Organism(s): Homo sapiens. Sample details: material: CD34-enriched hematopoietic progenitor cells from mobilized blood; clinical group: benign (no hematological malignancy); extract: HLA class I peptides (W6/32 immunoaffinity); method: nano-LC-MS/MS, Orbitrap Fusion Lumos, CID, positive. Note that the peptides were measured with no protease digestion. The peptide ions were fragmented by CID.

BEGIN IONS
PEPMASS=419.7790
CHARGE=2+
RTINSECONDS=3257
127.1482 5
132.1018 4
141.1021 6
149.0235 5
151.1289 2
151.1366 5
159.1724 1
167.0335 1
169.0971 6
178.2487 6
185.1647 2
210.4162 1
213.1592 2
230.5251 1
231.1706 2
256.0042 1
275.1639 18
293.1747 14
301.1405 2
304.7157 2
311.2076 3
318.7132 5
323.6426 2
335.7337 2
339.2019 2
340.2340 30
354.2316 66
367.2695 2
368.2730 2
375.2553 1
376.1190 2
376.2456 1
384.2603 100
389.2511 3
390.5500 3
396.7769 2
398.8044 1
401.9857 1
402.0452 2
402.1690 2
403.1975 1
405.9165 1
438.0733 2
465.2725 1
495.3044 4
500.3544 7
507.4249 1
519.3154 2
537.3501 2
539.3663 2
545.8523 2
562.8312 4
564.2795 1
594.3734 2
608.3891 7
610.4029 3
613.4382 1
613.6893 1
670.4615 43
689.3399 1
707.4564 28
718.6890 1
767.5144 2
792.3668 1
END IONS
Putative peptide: APGLRLVL
Certainty: very high
Also possible: n/a
Mods: none
Monoisotopic mass: 837.5436 Da
Mass error: -0.2 ppm
Backbone bonds with an ion: 7 of 7
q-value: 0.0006
Protein's organism: Homo sapiens
Precursor neutral mass: 837.543 Da
Residues whose order the peaks leave open: none
Peak annotations:
- 132.1018: y1
- 141.1021: a2
- 169.0971: b2
- 213.1592: y2-H2O
- 231.1706: y2
- 311.2076: a4
- 335.7337: y6++
- 339.2019: b4
- 354.2316: b7++
- 384.2603: y7++
- 495.3044: b5
- 500.3544: y4
- 537.3501: internal PGLRL
- 608.3891: b6
- 613.4382: y5
- 670.4615: y6
- 707.4564: b7
- 767.5144: y7